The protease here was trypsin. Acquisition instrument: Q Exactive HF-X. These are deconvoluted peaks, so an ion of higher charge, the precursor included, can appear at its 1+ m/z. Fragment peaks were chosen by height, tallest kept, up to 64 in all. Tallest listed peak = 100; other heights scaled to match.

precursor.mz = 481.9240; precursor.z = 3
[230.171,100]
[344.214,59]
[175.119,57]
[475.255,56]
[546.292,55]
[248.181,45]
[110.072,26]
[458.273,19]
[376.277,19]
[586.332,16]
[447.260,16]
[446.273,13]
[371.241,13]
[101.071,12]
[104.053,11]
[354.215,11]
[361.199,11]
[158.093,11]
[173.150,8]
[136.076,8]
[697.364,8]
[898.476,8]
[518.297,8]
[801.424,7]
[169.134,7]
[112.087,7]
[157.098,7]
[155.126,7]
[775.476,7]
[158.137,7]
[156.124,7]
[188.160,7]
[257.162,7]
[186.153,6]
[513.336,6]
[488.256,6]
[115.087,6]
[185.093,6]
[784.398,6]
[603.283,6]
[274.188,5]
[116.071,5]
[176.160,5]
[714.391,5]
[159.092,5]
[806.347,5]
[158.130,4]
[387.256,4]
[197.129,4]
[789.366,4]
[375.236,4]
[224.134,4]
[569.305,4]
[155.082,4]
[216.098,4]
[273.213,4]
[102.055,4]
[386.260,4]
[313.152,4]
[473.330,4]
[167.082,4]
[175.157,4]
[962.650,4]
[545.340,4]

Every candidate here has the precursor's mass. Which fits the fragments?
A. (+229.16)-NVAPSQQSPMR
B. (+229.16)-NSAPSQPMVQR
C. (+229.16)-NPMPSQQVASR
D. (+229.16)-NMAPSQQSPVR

Result: D, (+229.16)-NMAPSQQSPVR.

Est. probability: 99%
Annotation: 101.071 -> imm. Q, 104.053 -> imm. M, 112.087 -> imm. R-NH3, 157.098 -> internal PS-CO, 158.093 -> y1-NH3, 167.082 -> internal PS-H2O, 169.134 -> internal PV-CO, 175.119 -> y1, 185.093 -> internal PS, 197.129 -> internal PV, 216.098 -> internal SQ, 230.171 -> intact tag, 257.162 -> y2-NH3, 274.188 -> y2, 313.152 -> internal PSQ, 344.214 -> b1, 354.215 -> y3-NH3, 371.241 -> y3, 447.260 -> a2, 458.273 -> y4, 475.255 -> b2, 518.297 -> a3, 546.292 -> b3, 569.305 -> y5-NH3, 586.332 -> y5, 697.364 -> y6-NH3, 714.391 -> y6, 784.398 -> y7-NH3, 801.424 -> y7, 898.476 -> y8